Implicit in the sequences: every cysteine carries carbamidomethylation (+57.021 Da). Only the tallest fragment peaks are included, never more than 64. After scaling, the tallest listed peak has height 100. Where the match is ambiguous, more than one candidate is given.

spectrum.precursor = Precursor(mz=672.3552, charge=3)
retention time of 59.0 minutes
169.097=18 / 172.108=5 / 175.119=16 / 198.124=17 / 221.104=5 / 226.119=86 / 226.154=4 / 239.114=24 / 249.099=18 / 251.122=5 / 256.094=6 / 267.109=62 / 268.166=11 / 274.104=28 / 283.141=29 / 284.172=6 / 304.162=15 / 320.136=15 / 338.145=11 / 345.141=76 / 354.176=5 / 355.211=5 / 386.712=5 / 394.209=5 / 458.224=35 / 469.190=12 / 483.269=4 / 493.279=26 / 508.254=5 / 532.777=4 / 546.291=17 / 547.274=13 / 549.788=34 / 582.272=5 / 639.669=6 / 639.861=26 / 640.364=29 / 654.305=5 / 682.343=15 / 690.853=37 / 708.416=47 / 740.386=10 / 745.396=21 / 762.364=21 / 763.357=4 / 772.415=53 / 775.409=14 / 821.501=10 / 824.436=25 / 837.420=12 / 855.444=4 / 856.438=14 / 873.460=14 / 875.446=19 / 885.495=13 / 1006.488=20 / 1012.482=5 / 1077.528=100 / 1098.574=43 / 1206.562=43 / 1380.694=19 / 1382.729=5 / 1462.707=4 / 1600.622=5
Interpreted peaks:
284.172	y2
355.211	y3
549.788	y10 2+
682.343	y13-NH3 2+
690.853	y13 2+
740.386	y14 2+
745.396	y7
824.436	y16 2+
855.444	y8-H2O
856.438	y8-NH3
873.460	y8
1098.574	y10
1380.694	y13
Suggested sequence: AAPQPAVPGQPQQGSFVAHK (0.90)
Modifications: none
Elemental formula: C90H139N27O26
Explained intensity: 19%
Bond coverage: 8 of 19
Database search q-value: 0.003
Protein's organism: Mus musculus
Neutral mass: 2014.044 Da
Cleavage: one end was not made by the enzyme
Order not shown by the fragments: A1-Q4, P5-A6, P8-Q10, P11-Q12, G14-V17, H19-K20

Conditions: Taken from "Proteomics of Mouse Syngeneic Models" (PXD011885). Sample from Mus musculus. Experimental condition: strain: A20; tumor type: B cell lymphoma; extract: membrane-enriched fraction. The proteins underwent trypsin digestion. Mass spectrometer: Q Exactive. Fragmentation method: HCD.